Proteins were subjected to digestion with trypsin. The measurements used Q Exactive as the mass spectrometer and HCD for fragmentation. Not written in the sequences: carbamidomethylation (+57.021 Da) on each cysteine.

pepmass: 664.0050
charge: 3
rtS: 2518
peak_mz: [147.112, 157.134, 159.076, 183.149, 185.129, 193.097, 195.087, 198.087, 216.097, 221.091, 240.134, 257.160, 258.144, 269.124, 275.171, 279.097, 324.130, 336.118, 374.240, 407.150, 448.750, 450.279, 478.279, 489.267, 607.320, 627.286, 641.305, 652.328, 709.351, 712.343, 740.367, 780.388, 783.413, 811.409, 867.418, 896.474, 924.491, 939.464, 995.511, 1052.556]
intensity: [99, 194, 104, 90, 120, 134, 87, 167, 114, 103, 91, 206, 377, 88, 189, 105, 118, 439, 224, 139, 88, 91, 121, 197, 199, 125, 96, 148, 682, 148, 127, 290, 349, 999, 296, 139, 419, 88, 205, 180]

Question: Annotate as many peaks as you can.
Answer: 147.112 = y1 | 275.171 = y2 | 374.240 = y3 | 489.267 = y4 | 652.328 = y5 | 709.351 = y6 | 780.388 = y7 | 867.418 = y8 | 185.129 = b2 | 478.279 = b5 | 607.320 = b6 | 811.409 = b8 | 924.491 = b9 | 1052.556 = b11 | 257.160 = y2-H2O | 258.144 = y2-NH3 | 157.134 = a2 | 450.279 = a5 | 783.413 = a8 | 159.076 = AS internal | 193.097 = GY-CO internal | 195.087 = GH internal | 198.087 = GAS-H2O internal | 216.097 = GAS internal | 221.091 = GY internal | 279.097 = YD internal | 324.130 = GHE internal | 336.118 = GYD internal

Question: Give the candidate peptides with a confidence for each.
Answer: ALVGHEGFLAGASAGYDVQK (99%)

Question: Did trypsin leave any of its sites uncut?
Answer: No, none.

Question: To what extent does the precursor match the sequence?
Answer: Against the calculated m/z of 664.0058, the error is -1.2 ppm.

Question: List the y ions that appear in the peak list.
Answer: y1, y2, y3, y4, y5, y6, y7 and y8.